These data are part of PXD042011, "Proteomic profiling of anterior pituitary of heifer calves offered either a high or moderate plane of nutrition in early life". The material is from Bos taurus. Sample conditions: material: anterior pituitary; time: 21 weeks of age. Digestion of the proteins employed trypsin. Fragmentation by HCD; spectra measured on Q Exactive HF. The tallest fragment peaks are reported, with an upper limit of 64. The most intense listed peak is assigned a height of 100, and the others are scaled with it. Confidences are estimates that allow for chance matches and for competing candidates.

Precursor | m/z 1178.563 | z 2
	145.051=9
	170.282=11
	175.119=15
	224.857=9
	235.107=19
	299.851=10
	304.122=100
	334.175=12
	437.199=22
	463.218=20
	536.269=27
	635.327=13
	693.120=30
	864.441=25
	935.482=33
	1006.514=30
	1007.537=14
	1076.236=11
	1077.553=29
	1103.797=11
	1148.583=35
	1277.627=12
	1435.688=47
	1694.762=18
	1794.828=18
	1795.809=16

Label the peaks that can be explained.
175.119 y1 +R | 437.199 y3 +MM | 536.269 y4 +V | 635.327 y5 +V | 864.441 y8 +TGA | 935.482 y9 +A | 1006.514 y10 +A | 1077.553 y11 +A | 1148.583 y12 +A | 1277.627 y13 +E | 1435.688 y15 +GT | 1794.828 y18 +TEE | 235.107 b2 +SF | 334.175 b3 +V | 463.218 b4 +E

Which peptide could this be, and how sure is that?
#1 SFVEVTEEGTEAAAATGAVVMMR, probability 0.99

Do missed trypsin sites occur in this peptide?
No missed sites.